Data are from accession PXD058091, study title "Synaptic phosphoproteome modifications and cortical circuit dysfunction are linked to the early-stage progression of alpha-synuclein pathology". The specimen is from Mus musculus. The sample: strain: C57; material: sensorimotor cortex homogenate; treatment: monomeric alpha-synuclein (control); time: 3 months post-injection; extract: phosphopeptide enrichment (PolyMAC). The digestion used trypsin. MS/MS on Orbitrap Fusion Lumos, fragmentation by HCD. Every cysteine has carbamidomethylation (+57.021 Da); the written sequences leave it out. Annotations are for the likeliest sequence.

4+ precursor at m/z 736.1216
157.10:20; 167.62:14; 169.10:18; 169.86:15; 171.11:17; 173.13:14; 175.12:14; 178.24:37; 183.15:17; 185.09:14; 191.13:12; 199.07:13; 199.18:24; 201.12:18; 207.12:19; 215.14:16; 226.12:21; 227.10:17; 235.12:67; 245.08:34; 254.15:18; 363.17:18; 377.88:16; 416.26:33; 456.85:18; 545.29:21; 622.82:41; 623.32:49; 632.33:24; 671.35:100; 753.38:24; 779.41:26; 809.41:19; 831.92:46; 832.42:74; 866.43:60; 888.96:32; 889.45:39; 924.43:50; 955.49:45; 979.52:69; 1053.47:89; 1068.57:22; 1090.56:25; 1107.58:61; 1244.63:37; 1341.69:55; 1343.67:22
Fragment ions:
175.12 y1 +R
416.26 y4 +AGL
632.33 y6 +SE
779.41 y7 +F
866.43 y8 +S
979.52 y9 +L
1107.58 y10 +Q
1244.63 y11 +H
622.82 y11^2
1341.69 y12 +P
671.35 y12^2
831.92 y15^2 +SAY
809.41 b7
924.43 b8 +D
1053.47 b9 +E
1090.56 y10-17
955.49 b9-98
1068.57 b10-98
171.11 internal-GL
173.13 internal-LS-28
201.12 internal-LS
207.12 internal-PH-28
235.12 internal-PH
245.08 internal-DE
363.17 internal-PHQ
623.32 y11^2 M+1
832.42 y15^2 M+1
First choice: KAS(ph)VIMVDELLSAYPHQLSFSEAGLR
Confidence in the match: confident
Competing matches: nothing close
PTMs: phosphorylation on S3
Theoretical neutral mass: 2940.4456 Da
Precursor mass error: +4.0 ppm
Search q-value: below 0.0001
Protein match: Sodium/potassium/calcium exchanger 3 (Slc24a3, Q99PD7)
Protein positions: 305-330
Species: Mus musculus
Stretches of unproven order: K1-V7, S12-Y14, S21-E22, A23-L25